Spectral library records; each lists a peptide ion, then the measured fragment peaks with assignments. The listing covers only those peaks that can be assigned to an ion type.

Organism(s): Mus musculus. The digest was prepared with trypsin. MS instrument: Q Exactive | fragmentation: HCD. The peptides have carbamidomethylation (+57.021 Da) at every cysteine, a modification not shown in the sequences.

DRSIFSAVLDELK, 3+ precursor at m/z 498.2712
(120.081,100) [imm. F]
(130.086,7) [y1-NH3]
(147.113,8) [y1]
(213.160,10) [int. VL]
(229.119,11) [int. LD]
(260.198,27) [y2]
(358.162,27) [int. LDE]
(371.234,9) [y3-H2O]
(380.195,8) [b7-H2O^2+]
(389.243,7) [y3]
(444.257,6) [a4]
(457.233,9) [int. VLDE]
(471.242,8) [int. LDEL]
(472.253,53) [b4]
(504.268,49) [y4]
(617.351,100) [y5]
(619.319,14) [b5]
(688.338,28) [b6-H2O]
(706.352,13) [b6]
(716.418,37) [y6]
(749.394,21) [a7]
(777.393,74) [b7]
(787.457,21) [y7]
(874.485,9) [y8]
(876.453,9) [b8]
Conf.: 0.99

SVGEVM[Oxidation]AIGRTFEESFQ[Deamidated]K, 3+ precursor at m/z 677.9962
(147.113,9) [y1]
(159.113,100) [a2]
(187.072,7) [int. GE]
(187.108,19) [b2]
(244.130,5) [b3]
(258.145,6) [y2-H2O]
(276.157,5) [y2]
(286.140,4) [int. VGE]
(373.172,3) [b4]
(423.225,3) [y3]
(510.257,6) [y4]
(615.295,8) [y10^2+]
(671.839,5) [y11^2+]
(697.338,6) [b13^2+]
(707.357,13) [y12^2+]
(748.874,6) [y13-CH4SO^2+]
(780.874,18) [y13^2+]
(798.407,8) [y14-CH4SO^2+]
(830.409,19) [y14^2+]
(862.935,3) [y15-CH4SO^2+]
(891.443,48) [y16-CH4SO^2+]
(894.932,5) [y15^2+]
(914.441,5) [y16-H2O^2+]
(923.441,82) [y16^2+]
(1229.584,3) [y10]
Conf.: 0.99